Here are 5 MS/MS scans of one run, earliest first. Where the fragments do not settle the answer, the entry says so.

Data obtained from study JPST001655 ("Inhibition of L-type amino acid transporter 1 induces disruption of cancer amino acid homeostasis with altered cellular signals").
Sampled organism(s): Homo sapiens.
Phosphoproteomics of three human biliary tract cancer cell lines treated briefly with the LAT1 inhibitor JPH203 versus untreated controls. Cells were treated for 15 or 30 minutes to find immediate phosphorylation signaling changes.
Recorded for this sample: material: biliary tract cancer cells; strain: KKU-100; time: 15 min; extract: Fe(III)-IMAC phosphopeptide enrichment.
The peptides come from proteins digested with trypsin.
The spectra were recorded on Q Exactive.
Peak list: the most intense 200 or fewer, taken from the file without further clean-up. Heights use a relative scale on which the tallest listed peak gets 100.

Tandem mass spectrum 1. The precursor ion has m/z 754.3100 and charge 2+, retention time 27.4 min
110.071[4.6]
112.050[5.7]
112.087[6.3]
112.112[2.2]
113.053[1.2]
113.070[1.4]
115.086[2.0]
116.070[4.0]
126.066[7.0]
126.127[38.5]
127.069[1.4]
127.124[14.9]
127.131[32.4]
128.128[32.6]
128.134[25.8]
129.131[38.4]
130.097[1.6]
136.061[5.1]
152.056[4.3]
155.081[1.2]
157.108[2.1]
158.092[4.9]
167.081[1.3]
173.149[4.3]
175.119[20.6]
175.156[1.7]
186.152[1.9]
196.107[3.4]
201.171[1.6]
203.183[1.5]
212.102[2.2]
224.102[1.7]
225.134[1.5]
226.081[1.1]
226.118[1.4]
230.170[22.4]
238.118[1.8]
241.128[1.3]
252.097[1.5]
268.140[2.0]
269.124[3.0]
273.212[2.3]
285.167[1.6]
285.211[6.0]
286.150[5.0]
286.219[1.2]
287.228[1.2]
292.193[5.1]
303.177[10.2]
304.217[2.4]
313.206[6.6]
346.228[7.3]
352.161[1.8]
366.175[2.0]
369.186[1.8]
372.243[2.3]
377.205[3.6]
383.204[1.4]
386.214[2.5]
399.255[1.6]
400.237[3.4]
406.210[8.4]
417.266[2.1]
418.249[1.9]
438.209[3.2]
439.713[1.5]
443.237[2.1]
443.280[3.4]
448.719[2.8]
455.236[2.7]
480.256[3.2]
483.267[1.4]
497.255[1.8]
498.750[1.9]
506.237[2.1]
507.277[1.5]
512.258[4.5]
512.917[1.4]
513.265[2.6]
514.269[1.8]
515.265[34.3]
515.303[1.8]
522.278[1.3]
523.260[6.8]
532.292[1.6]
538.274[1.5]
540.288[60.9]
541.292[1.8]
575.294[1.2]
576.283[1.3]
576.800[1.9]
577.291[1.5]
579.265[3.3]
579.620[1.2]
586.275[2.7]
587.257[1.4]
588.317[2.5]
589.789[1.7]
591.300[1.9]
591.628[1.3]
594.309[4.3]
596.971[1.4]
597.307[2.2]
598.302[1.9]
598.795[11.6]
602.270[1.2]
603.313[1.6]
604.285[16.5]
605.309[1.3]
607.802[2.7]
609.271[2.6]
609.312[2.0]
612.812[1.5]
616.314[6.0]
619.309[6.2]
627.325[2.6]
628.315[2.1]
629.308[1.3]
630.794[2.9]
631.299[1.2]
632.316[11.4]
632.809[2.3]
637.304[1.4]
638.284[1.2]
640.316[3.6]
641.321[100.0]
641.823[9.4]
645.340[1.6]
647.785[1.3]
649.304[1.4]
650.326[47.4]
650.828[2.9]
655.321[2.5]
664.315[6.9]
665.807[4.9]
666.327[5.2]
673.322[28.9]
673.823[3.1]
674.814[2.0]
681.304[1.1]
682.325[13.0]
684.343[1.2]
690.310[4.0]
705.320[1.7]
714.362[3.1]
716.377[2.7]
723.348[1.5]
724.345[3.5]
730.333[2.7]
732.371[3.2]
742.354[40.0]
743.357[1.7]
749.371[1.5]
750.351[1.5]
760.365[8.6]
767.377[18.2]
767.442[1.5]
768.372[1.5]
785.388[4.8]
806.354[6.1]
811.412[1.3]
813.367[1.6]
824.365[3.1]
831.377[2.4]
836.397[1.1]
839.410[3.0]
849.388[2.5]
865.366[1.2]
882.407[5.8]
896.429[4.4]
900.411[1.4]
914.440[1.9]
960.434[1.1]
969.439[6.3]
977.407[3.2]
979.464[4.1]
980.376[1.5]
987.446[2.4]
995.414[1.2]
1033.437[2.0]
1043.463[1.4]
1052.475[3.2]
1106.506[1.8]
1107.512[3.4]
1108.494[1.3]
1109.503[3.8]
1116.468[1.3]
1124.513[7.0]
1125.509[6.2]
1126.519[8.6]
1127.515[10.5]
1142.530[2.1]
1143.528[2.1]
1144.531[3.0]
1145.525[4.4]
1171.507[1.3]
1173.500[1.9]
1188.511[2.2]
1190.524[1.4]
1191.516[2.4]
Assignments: y1 +R 175.119 | y2 +Q 303.177 | y5 +PGM[Oxidation] 604.285 | b1 +[TMT6plex]-M[Oxidation] 377.205 | b3 +SD 579.265 | y1-H2O 157.108 | y1-NH3 158.092 | y2-H2O 285.167 | y2-NH3 286.150 | y3-CH4SO 386.214 | y4-CH4SO 443.237 | y5-CH4SO 540.288 | y5-NH3 587.257 | y7-H3PO4 730.333 | y8-H3PO4 831.377 | y9-CH4SO 980.376 | y10-H3PO4 1033.437 | b2-CH4SO 400.237 | b3-CH4SO 515.265 | b4-CH4SO 616.314 | b6-H3PO4 806.354 | b8-H3PO4 960.434 | precursor-H3PO4²⁺ 705.320 | imm. R-NH3 112.087 | tag ion 230.170 | reporter ion 126.127 | reporter ion 127.124 | reporter ion 127.131 | reporter ion 128.128 | reporter ion 128.134 | reporter ion 129.131 | y5-CH4SO isotope 541.292
ID: [TMT6plex]-M[Oxidation]SDTGS[Phospho]PGM[Oxidation]QR
Estimated probability: 0.75
Lower-ranked matches: [TMT6plex]-M[Oxidation]SDT[Phospho]GSPGM[Oxidation]QR, probability 0.10
Organism: Homo sapiens

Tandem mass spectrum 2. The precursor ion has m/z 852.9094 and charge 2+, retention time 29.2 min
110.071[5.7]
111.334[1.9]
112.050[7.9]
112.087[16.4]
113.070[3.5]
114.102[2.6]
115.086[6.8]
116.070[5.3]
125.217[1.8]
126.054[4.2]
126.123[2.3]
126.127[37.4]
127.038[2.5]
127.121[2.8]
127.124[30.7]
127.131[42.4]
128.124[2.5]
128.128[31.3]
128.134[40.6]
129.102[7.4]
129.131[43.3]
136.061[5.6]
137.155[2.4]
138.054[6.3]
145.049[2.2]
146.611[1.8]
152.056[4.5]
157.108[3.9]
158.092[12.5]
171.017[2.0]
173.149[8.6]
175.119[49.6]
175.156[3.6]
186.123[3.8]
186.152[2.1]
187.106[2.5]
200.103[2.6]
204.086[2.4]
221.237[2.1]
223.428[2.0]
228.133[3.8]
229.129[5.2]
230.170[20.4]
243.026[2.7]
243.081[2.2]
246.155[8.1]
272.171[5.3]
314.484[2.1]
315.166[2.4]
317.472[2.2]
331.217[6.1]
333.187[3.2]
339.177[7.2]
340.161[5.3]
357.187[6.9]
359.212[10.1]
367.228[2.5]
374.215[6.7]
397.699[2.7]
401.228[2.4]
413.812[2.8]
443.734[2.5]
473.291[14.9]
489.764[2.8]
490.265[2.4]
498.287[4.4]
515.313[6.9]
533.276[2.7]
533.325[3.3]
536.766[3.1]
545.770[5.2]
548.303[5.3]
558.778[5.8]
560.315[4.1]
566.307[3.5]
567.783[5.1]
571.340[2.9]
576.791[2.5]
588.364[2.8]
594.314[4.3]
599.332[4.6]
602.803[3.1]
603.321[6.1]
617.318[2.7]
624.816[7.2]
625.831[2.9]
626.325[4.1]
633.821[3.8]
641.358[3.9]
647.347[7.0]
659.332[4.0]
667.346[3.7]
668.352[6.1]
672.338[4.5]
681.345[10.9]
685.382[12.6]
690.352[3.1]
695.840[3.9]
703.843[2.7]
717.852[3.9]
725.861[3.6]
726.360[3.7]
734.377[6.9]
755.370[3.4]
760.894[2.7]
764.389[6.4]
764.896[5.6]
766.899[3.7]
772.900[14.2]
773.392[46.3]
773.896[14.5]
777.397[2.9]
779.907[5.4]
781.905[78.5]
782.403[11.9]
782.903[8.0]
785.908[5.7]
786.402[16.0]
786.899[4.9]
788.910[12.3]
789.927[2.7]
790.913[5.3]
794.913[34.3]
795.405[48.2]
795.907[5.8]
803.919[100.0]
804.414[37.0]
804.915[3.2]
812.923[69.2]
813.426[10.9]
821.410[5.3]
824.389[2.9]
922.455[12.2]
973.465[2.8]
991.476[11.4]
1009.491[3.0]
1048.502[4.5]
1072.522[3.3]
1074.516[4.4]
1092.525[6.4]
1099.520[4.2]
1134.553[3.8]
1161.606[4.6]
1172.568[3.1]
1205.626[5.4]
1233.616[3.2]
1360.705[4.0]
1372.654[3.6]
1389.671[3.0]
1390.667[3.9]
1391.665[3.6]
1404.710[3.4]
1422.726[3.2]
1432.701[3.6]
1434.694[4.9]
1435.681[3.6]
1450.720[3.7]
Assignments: y1 +R 175.119 | y2 +A 246.155 | y3 +Q 374.215 | y5 +SV 560.315 | y6 +S 647.347 | y7 +S 734.377 | y8 +S 821.410 | y9 +T 922.455 | b1 +[TMT6plex]-E 359.212 | b2 +R 515.313 | y1-H2O 157.108 | y1-NH3 158.092 | y2-NH3 229.129 | y3-NH3 357.187 | y10-H3PO4 991.476 | y11-H3PO4 1092.525 | y12-H3PO4²⁺ 624.816 | b2-NH3 498.287 | b3-NH3 599.332 | b4-H3PO4 685.382 | b9-H3PO4 1134.553 | b9-H3PO4²⁺ 567.783 | b10-H3PO4 1233.616 | b10-H3PO4²⁺ 617.318 | b11-H3PO4²⁺ 681.345 | a1 331.217 | a3 588.364 | precursor-H3PO4²⁺ 803.919 | internal SVQ 315.166 | imm. R-NH3 112.087 | tag ion 230.170 | reporter ion 126.123 | reporter ion 126.127 | reporter ion 127.121 | reporter ion 127.124 | reporter ion 127.131 | reporter ion 128.124 | reporter ion 128.128 | reporter ion 128.134 | reporter ion 129.131 | precursor-H3PO4²⁺ isotope 804.414 | precursor-H3PO4²⁺ 2nd isotope 804.915
ID: [TMT6plex]-ERTS[Phospho]TSSSSVQAR
Estimated probability: 0.80
Lower-ranked matches: [TMT6plex]-ERT[Phospho]STSSSSVQAR, probability 0.15
Organism: Homo sapiens

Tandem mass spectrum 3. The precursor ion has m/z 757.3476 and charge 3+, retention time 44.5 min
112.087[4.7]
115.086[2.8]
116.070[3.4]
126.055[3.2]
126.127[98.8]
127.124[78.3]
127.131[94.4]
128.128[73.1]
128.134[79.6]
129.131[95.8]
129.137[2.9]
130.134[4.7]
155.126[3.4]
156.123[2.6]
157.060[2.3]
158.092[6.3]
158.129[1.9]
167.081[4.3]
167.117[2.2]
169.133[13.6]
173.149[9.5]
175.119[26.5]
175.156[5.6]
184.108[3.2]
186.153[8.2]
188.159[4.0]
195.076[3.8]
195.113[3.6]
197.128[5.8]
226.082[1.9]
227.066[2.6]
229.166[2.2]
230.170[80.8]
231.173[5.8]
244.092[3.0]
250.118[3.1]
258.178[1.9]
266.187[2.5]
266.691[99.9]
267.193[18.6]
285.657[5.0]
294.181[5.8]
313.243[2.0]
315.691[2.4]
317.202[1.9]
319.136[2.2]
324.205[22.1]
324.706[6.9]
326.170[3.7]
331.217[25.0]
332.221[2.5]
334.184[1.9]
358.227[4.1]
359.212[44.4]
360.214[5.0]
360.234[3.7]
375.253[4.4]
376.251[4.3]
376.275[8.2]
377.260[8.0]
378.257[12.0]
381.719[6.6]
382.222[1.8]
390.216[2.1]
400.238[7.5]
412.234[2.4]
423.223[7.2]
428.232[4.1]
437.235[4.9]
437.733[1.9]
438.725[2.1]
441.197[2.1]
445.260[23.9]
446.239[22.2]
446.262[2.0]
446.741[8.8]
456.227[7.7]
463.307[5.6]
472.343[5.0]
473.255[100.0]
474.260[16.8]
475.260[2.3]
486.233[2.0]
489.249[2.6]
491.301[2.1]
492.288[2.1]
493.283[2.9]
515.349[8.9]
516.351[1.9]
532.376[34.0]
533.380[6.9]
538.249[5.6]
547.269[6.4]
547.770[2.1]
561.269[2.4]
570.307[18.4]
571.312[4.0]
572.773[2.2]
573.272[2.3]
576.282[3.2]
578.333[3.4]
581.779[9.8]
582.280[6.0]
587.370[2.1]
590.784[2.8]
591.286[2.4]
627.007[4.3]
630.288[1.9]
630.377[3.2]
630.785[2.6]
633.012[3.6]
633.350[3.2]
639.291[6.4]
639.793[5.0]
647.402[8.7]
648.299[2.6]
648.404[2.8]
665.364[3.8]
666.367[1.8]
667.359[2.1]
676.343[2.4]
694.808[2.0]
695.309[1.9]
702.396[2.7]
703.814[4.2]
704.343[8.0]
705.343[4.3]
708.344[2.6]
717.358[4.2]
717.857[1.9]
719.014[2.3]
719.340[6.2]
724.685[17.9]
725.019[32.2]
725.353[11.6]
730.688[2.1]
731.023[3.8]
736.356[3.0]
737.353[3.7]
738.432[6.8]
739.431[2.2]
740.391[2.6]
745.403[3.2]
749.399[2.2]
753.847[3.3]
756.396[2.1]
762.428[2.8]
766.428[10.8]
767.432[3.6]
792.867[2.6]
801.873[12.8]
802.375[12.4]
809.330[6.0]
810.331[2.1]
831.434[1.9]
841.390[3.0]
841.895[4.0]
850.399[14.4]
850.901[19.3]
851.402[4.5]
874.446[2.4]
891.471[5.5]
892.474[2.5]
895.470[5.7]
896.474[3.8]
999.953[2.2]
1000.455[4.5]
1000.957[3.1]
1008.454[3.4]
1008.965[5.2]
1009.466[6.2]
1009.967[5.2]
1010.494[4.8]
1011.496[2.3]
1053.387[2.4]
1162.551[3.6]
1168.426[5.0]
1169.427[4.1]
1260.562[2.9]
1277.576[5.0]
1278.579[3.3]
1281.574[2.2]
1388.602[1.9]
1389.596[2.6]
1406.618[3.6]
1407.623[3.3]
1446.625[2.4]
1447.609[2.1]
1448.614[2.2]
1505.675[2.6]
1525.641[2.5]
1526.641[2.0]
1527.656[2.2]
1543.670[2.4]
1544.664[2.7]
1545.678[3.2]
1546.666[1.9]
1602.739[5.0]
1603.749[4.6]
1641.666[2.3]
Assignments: y1 +R 175.119 | y2 +K[TMT6plex] 532.376 | y2²⁺ 266.691 | y3 +D 647.402 | y3²⁺ 324.205 | y4 +D 762.428 | y4²⁺ 381.719 | y5 +E 891.471 | y5²⁺ 446.239 | y7²⁺ +SD 547.269 | b1 +[TMT6plex]-E 359.212 | b2 +N 473.255 | b3 +P 570.307 | b4 +P 667.359 | b5 +V 766.428 | b6 +E 895.470 | b7 +D 1010.494 | y1-NH3 158.092 | y2-NH3 515.349 | y2-NH3²⁺ 258.178 | y3-NH3 630.377 | y3-NH3²⁺ 315.691 | y4-NH3 745.403 | y5-NH3 874.446 | y5-H2O²⁺ 437.235 | y8-H3PO4 1162.551 | y8-H3PO4²⁺ 581.779 | y9-H3PO4 1277.576 | y9-H3PO4²⁺ 639.291 | y10-H3PO4 1406.618 | y10-H3PO4²⁺ 703.814 | y11-H3PO4 1505.675 | y12-H3PO4 1602.739 | y12-H3PO4²⁺ 801.873 | y13-H3PO4²⁺ 850.399 | b2-NH3 456.227 | b5-NH3 749.399 | b10-H3PO4 1281.574 | b12-H3PO4 1525.641 | a1 331.217 | a2 445.260 | a5 738.432 | precursor-H3PO4³⁺ 724.685 | internal PP-CO 167.117 | internal PV-CO 169.133 | internal PP 195.113 | internal PV 197.128 | internal PPV 294.181 | internal PVE 326.170 | internal PPVE 423.223 | internal PVED 441.197 | internal PPVED 538.249 | internal EDDK[TMT6plex] 717.358 | imm. R-NH3 112.087 | tag ion 230.170 | reporter ion 126.127 | reporter ion 127.124 | reporter ion 127.131 | reporter ion 128.128 | reporter ion 128.134 | reporter ion 129.131 | reporter ion 129.137 | reporter ion 130.134 | tag ion isotope 231.173 | y2²⁺ isotope 267.193 | y3²⁺ isotope 324.706 | a1 isotope 332.221 | b1 isotope 360.214 | y4²⁺ isotope 382.222 | y5-H2O²⁺ isotope 437.733 | a2 isotope 446.262 | y5²⁺ isotope 446.741 | b2 isotope 474.260 | b2 2nd isotope 475.260 | y2-NH3 isotope 516.351 | y2 isotope 533.380 | y7²⁺ isotope 547.770 | b3 isotope 571.312 | y8-H3PO4²⁺ isotope 582.280 | y9-H3PO4²⁺ isotope 639.793 | y3 isotope 648.404 | precursor-H3PO4³⁺ isotope 725.019 | precursor-H3PO4³⁺ 2nd isotope 725.353 | a5 isotope 739.431 | b5 isotope 767.432 | y12-H3PO4²⁺ isotope 802.375 | y13-H3PO4²⁺ isotope 850.901 | y13-H3PO4²⁺ 2nd isotope 851.402 | y5 isotope 892.474 | b6 isotope 896.474 | b7 isotope 1011.496 | y9-H3PO4 isotope 1278.579 | y10-H3PO4 isotope 1407.623 | b12-H3PO4 isotope 1526.641 | b12-H3PO4 2nd isotope 1527.656 | y12-H3PO4 isotope 1603.749
ID: [TMT6plex]-ENPPVEDS[Phospho]SDEDDK[TMT6plex]R
Estimated probability: 0.95
Lower-ranked matches: [TMT6plex]-ENPPVEDSS[Phospho]DEDDK[TMT6plex]R, probability 0.05
Formula: C84[13C]8H147N22[15N]2O40P | Calculated mass: 2269.0153 Da | Error: +2.5 ppm | Bond coverage: 13 of 14 | Organism: Homo sapiens | Order not shown by the fragments: S9-D10

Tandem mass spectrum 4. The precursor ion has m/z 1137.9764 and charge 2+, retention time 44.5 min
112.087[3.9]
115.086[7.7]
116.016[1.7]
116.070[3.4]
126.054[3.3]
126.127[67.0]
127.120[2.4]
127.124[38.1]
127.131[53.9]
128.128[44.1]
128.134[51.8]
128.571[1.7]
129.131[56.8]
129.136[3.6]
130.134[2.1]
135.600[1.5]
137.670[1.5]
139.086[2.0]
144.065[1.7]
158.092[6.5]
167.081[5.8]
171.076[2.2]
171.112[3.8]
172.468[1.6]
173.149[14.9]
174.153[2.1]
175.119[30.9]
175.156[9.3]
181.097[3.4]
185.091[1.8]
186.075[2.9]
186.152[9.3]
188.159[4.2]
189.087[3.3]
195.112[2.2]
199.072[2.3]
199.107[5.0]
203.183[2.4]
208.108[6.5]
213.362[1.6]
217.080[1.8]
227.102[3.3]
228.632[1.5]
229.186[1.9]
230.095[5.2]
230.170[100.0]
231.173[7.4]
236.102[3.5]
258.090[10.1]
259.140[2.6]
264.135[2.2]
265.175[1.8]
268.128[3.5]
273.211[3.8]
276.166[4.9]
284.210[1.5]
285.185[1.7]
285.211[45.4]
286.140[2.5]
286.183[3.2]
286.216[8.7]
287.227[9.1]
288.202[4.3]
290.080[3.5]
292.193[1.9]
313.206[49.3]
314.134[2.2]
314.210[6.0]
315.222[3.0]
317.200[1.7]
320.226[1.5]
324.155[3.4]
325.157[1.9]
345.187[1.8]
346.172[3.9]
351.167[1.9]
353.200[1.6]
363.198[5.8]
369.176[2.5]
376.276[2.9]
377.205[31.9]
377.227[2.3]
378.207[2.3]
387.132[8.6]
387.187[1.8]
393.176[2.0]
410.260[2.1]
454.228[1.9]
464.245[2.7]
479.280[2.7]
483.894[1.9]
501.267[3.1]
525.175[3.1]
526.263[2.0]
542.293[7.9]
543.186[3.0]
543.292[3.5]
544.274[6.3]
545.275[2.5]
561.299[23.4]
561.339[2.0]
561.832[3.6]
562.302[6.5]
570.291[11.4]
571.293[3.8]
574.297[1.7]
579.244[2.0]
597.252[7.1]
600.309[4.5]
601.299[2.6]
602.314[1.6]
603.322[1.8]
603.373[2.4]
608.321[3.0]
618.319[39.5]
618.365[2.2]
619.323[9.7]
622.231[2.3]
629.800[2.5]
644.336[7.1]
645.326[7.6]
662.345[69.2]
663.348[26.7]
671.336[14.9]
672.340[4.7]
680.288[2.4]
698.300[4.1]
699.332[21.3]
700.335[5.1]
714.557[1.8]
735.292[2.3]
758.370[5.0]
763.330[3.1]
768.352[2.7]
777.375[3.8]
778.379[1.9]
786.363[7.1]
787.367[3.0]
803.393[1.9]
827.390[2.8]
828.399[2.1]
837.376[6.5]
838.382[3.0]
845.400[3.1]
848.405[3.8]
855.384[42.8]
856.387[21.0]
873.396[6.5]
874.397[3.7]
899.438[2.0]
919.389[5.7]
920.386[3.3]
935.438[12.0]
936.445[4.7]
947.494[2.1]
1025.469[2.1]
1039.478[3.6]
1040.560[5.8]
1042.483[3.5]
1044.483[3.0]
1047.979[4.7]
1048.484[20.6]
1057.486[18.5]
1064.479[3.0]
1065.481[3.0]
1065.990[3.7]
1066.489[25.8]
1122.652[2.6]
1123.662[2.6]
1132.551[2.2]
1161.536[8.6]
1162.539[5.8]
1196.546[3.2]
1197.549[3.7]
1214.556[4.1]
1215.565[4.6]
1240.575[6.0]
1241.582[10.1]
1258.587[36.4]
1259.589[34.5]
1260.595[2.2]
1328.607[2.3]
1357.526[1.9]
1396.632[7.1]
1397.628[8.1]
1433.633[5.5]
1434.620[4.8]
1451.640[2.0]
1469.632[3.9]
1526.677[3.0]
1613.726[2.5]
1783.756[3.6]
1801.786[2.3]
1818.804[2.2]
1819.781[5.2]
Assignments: y1 +R 175.119 | y2 +T 276.166 | y3 +S 363.198 | y4 +T 464.245 | y5 +P 561.299 | y6 +T 662.345 | y7 +D 777.375 | y8 +A 848.405 | y9 +S 935.438 | y10 +E 1064.479 | y11 +P 1161.536 | y12 +P 1258.587 | y12²⁺ 629.800 | b1 +[TMT6plex]-M[Oxidation] 377.205 | b4 +PC[Carbamidomethyl]E 763.330 | y1-NH3 158.092 | y2-NH3 259.140 | y3-H2O 345.187 | y3-NH3 346.172 | y5-NH3 544.274 | y6-H2O 644.336 | y12-H2O 1240.575 | b2-CH4SO 410.260 | b3-CH4SO 570.291 | b4-CH4SO 699.332 | b5-CH4SO 786.363 | b6-H3PO4 919.389 | internal PTS-H2O 268.128 | internal PTS 286.140 | internal PES 314.134 | internal PPE 324.155 | internal PC[Carbamidomethyl]E 387.132 | internal TPTS 387.187 | internal PPESAD 597.252 | imm. R-NH3 112.087 | tag ion 230.170 | reporter ion 126.127 | reporter ion 127.120 | reporter ion 127.124 | reporter ion 127.131 | reporter ion 128.128 | reporter ion 128.134 | reporter ion 129.131 | reporter ion 129.136 | reporter ion 130.134 | tag ion isotope 231.173 | b1 isotope 378.207 | y5-NH3 isotope 545.275 | y5 isotope 562.302 | b3-CH4SO isotope 571.293 | y6 isotope 663.348 | b4-CH4SO isotope 700.335 | y7 isotope 778.379 | b5-CH4SO isotope 787.367 | b6-H3PO4 isotope 920.386 | y9 isotope 936.445 | y10 isotope 1065.481 | y11 isotope 1162.539 | y12 isotope 1259.589 | y12 2nd isotope 1260.595
ID: [TMT6plex]-M[Oxidation]PC[Carbamidomethyl]ESS[Phospho]PPESADTPTSTR
Estimated probability: 0.85
Lower-ranked matches: [TMT6plex]-M[Oxidation]PC[Carbamidomethyl]ES[Phospho]SPPESADTPTSTR, probability 0.15
Formula: C85[13C]4H145N23[15N]O39PS2 | Calculated mass: 2273.9384 Da | Error: -0.1 ppm | Bond coverage: 14 of 17 | Organism: Homo sapiens | Order not shown by the fragments: P2-E4, S5-S6

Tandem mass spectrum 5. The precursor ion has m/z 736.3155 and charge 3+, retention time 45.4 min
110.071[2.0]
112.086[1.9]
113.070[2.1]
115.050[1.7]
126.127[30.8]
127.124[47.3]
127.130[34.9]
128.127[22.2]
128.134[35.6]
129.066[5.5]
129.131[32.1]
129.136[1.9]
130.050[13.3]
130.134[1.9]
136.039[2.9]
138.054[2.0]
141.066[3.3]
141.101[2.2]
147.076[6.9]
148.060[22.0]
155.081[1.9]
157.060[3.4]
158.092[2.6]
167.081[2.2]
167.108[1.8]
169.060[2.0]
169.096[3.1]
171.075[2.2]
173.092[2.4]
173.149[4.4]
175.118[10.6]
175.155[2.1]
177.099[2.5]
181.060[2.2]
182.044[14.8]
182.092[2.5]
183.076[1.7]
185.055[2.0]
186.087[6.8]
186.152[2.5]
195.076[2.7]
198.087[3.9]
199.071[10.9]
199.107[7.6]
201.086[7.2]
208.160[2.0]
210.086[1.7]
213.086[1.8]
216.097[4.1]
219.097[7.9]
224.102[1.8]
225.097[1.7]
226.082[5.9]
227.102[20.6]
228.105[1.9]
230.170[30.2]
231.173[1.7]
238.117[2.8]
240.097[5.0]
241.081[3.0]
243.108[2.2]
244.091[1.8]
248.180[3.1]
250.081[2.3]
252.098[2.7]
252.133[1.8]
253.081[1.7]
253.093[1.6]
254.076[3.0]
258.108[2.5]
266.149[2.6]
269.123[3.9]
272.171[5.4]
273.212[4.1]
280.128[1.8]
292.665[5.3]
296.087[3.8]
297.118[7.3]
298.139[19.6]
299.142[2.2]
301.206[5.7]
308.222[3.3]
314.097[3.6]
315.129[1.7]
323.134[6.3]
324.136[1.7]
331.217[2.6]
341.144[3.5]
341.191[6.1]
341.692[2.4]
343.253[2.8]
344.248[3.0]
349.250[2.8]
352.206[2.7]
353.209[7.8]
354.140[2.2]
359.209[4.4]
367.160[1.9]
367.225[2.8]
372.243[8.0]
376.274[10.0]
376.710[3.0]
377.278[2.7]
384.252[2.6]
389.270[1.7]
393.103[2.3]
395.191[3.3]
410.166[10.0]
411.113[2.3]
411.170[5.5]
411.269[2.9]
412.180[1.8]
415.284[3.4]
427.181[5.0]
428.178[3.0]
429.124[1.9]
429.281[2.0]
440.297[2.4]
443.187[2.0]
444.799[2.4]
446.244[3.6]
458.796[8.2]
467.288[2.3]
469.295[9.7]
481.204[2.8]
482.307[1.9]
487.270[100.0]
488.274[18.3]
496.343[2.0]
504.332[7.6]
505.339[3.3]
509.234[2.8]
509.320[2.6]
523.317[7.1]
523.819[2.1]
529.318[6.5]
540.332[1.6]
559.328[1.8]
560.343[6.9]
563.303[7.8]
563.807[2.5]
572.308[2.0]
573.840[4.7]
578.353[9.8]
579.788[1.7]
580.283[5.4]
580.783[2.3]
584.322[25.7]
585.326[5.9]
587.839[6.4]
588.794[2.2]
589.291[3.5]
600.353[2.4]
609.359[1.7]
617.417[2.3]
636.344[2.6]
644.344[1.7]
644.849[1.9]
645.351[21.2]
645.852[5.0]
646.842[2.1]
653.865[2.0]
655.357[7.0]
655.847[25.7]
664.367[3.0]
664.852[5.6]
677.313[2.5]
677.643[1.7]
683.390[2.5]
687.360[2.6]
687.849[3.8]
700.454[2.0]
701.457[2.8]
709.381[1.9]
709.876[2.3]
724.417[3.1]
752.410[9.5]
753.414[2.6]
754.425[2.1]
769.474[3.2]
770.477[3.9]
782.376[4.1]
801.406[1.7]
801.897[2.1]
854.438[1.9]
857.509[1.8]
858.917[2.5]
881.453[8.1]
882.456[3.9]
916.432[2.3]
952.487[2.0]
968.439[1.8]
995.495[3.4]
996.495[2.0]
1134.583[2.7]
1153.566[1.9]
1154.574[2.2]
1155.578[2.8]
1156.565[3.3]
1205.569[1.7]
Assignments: y1 +E 148.060 | y2 +A 219.097 | b1 +[TMT6plex]-A 301.206 | b2 +A 372.243 | b3 +D 487.270 | b4 +P 584.322 | b6 +PA 752.410 | b7 +E 881.453 | b8 +N 995.495 | y1-H2O 130.050 | y2-H2O 201.086 | y3-H2O 258.108 | y4-H2O 315.129 | y5-H2O 443.187 | a1 273.212 | a2 344.248 | a6 724.417 | internal GGA 186.087 | internal QGG 243.108 | internal PPA 266.149 | internal PAE-H2O 280.128 | internal PAE 298.139 | internal PPAE 395.191 | internal PAEN 412.180 | internal PEAE 427.181 | internal PPAEN 509.234 | tag ion 230.170 | reporter ion 126.127 | reporter ion 127.124 | reporter ion 127.130 | reporter ion 128.127 | reporter ion 128.134 | reporter ion 129.131 | reporter ion 129.136 | reporter ion 130.134 | tag ion isotope 231.173 | internal PAE isotope 299.142 | b3 isotope 488.274 | b4 isotope 585.326 | b6 isotope 753.414 | b7 isotope 882.456 | b8 isotope 996.495
ID: [TMT6plex]-AADPPAENSS[Phospho]APEAEQGGAE
Estimated probability: 0.55
Lower-ranked matches: [TMT6plex]-AADPPAENS[Phospho]SAPEAEQGGAE, probability 0.35
Organism: Homo sapiens